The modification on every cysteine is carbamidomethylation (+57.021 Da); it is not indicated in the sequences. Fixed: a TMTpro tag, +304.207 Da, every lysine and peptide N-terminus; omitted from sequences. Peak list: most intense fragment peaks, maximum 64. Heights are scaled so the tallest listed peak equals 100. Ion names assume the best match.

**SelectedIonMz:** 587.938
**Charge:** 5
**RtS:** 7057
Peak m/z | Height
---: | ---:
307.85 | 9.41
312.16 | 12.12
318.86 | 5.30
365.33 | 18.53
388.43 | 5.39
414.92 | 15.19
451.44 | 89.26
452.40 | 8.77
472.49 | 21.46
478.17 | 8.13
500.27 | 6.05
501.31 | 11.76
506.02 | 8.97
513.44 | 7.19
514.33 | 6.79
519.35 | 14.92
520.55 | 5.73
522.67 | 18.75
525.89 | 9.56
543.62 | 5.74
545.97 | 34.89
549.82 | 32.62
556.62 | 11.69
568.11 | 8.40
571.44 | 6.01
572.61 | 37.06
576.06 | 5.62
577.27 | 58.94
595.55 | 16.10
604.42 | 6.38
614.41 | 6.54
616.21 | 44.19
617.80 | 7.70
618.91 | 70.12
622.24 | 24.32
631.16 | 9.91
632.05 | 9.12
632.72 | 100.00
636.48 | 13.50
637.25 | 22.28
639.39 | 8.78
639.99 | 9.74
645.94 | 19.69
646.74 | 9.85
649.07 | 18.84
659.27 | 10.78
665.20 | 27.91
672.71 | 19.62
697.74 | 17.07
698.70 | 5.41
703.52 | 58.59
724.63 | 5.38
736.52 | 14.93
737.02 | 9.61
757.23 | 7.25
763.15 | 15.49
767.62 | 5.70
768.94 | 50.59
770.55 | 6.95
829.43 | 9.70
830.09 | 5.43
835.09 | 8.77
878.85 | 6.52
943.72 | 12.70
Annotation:
* 451.44 = y1
* 522.67 = y2
* 636.48 = y3
* 318.86 = y3++
* 616.21 = y11+++
* 703.52 = y13+++
* 768.94 = y15+++
* 519.35 = b2
* 632.72 = b3
* 943.72 = b6
* 645.94 = b9++
* 672.71 = b10-H2O++
* 452.40 = y1 iso1
Plausible peptides:
1. ITLPVDFVTADKFDENAK 99%
Mods: only the fixed ones
Molecular formula: C116[13C]21H218N24[15N]6O39
Cleavages seen: 9 of 17
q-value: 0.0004
Neutral mass: 2934.654 Da
Order not fixed by the main ion series: I1-T2, P4-V5, V8-T9, A10-E15

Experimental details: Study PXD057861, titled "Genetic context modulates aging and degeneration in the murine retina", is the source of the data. The biological material was derived from Mus musculus. Recorded for this sample: material: retina; mixed conditions: nine mouse strains at 4, 12 and 18 months, both sexes, plus pooled carrier channel. Digestion of the proteins employed trypsin. Precursors were fragmented using CID; instrument: Orbitrap Eclipse. Low-resolution MS/MS; allow 0.5 m/z on fragment masses.